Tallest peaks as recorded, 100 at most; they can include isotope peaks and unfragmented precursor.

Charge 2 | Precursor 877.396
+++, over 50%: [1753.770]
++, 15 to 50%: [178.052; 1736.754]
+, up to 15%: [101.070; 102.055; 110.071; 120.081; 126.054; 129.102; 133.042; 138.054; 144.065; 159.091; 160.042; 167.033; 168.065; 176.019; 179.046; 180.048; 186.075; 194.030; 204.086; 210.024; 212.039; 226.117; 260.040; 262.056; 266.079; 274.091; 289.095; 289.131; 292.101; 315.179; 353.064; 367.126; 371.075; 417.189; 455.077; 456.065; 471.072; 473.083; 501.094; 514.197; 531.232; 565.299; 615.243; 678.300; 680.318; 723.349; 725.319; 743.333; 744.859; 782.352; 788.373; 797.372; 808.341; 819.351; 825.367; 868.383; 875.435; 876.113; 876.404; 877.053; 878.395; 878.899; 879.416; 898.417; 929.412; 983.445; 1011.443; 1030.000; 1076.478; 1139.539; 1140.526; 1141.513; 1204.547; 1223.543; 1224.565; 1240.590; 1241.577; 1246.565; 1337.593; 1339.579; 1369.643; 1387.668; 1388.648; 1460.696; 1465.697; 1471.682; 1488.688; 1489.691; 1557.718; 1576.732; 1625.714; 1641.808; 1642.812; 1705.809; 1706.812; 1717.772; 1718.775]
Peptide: AGC[Carbamidomethyl]KNFFWKTFTSC[Carbamidomethyl]
Confidence in the match: 0.99
Modified residues: carbamidomethylation on C3 and carbamidomethylation on C14; Bonds covered: 12 of 13
Assigned peaks:
| m/z | ion |
|---|---|
| 179.046 | y(1) |
| 266.079 | y(2) |
| 367.126 | y(3) |
| 514.197 | y(4) |
| 615.243 | y(5) |
| 743.333 | y(6) |
| 929.412 | y(7) |
| 1076.478 | y(8) |
| 1223.543 | y(9) |
| 1337.593 | y(10) |
| 1465.697 | y(11) |
| 1625.714 | y(12) |
| 289.095 | b(3) |
| 417.189 | b(4) |
| 531.232 | b(5) |
| 678.300 | b(6) |
| 825.367 | b(7) |
| 1011.443 | b(8) |
| 1139.539 | b(9) |
| 1240.590 | b(10) |
| 1387.668 | b(11) |
| 1488.688 | b(12) |
| 744.859 | b(12) 2+ |
| 788.373 | b(13) 2+ |
| 725.319 | y(6)-H2O |
| 808.341 | b(7)-NH3 |
| 1369.643 | b(11)-H2O |
| 1471.682 | b(12)-NH3 |
| 1557.718 | b(13)-H2O |
| 101.070 | a(2) |
| 797.372 | a(7) |
| 983.445 | a(8) |
| 868.383 | prec-H2O 2+ |
| 1753.770 | prec |
| 120.081 | imm. F |
| 133.042 | imm. C(cam) |
| 159.091 | imm. W |
| 180.048 | y(1) M+1 |

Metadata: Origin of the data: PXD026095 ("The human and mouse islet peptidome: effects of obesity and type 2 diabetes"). Species listed for the study: Homo sapiens and Mus musculus. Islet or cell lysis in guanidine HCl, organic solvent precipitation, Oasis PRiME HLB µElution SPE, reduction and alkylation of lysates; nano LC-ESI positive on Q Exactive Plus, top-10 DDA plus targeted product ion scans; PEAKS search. Digestion protocol: none (no protease).